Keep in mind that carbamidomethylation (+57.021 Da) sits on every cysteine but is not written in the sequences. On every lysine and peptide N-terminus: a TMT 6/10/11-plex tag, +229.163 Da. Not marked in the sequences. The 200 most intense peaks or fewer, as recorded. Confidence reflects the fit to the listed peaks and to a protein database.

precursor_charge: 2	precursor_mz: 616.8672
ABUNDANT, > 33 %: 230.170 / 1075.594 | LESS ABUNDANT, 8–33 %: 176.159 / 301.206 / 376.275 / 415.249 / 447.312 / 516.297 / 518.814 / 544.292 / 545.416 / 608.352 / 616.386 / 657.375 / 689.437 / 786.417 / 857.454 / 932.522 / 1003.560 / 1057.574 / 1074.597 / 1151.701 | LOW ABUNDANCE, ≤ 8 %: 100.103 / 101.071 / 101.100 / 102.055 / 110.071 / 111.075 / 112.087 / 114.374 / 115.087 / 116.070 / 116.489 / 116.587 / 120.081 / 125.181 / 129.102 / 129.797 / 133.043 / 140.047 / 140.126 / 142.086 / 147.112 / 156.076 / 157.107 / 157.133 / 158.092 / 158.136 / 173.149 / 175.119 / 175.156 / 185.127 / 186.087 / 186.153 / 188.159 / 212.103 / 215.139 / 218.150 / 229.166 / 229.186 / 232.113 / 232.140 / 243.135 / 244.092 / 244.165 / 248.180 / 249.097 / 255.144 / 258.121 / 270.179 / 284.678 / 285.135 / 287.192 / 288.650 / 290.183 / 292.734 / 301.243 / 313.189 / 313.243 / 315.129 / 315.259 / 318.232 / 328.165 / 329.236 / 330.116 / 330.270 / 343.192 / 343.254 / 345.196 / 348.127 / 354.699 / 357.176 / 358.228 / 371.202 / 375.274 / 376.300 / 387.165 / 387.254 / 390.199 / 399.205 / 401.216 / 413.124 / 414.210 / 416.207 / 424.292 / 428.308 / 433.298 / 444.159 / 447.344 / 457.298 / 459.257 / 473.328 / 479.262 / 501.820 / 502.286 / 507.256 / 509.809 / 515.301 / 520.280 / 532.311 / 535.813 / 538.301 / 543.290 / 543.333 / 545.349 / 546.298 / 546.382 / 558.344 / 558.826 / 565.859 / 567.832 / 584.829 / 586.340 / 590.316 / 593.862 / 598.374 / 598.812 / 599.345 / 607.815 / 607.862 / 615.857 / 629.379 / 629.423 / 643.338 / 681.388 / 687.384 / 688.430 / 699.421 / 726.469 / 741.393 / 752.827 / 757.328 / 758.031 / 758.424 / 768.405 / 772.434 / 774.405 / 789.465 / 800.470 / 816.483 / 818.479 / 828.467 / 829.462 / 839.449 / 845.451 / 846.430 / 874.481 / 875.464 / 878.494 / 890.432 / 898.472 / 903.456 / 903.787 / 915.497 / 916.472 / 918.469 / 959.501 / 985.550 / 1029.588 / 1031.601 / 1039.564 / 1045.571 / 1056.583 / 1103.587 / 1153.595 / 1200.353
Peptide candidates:
1. ANEIEAK, 99%
PTMs: only the fixed ones; Molecular formula: C48[13C]8H95N11[15N]2O17; Monoisotopic mass: 1231.7178 Da; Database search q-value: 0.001; Protein match: Uncharacterized protein (NEMVEDRAFT_v1g243450, A7S7W7); Residues: 219-225; Order taken from the database: none
Annotation: 102.055: immonium E, 230.170: cleaved tag, 301.206: b1, 357.176: internal NEI, 376.275: y1, 387.254: a2, 415.249: b2, 447.312: y2, 516.297: a3, 544.292: b3, 558.344: y3-H2O, 607.862: precursor-H2O²⁺, 608.352: precursor-NH3²⁺, 629.379: a4, 657.375: b4, 689.437: y4, 758.424: a5, 768.405: b5-H2O, 786.417: b5, 800.470: y5-H2O, 818.479: y5, 829.462: a6, 839.449: b6-H2O, 857.454: b6, 915.497: y6-NH3, 932.522: y6

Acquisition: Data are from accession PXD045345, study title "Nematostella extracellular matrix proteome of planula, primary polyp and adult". Taxonomy: Nematostella vectensis. Sample details: material: decellularized mesoglea (extracellular matrix). Digest: trypsin. Data were collected on Q Exactive.